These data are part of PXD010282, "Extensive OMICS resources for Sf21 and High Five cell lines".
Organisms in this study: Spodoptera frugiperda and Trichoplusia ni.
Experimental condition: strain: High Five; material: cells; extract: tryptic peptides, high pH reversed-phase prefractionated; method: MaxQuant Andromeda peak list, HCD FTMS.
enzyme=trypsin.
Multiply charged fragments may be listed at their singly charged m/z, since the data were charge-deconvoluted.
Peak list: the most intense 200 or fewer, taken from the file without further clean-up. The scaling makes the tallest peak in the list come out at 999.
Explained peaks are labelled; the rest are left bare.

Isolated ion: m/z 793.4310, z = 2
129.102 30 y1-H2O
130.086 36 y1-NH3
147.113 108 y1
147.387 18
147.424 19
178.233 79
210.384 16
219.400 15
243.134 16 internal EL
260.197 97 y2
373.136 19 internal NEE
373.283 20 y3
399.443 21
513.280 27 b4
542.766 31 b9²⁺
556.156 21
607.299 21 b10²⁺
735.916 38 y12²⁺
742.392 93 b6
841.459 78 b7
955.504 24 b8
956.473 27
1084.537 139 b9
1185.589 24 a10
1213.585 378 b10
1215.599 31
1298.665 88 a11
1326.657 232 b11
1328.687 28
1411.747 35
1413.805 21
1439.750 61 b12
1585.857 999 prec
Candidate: DRQITQVNEELIK
Confidence: 99%
Calculated monoisotopic mass: 1584.8471 Da | Precursor mass error: +0.2 ppm | Explained intensity: 89% | Cleavages seen: 9 of 12 | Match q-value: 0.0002 | Source protein: CAP-Gly domain-containing linker protein 1-like isoform X1 (LOC113491690, A0A7E5V8H7) | Organism: Trichoplusia ni | Neutral mass: 1584.847 Da | Residues whose order the peaks leave open: R2-I4, T5-Q6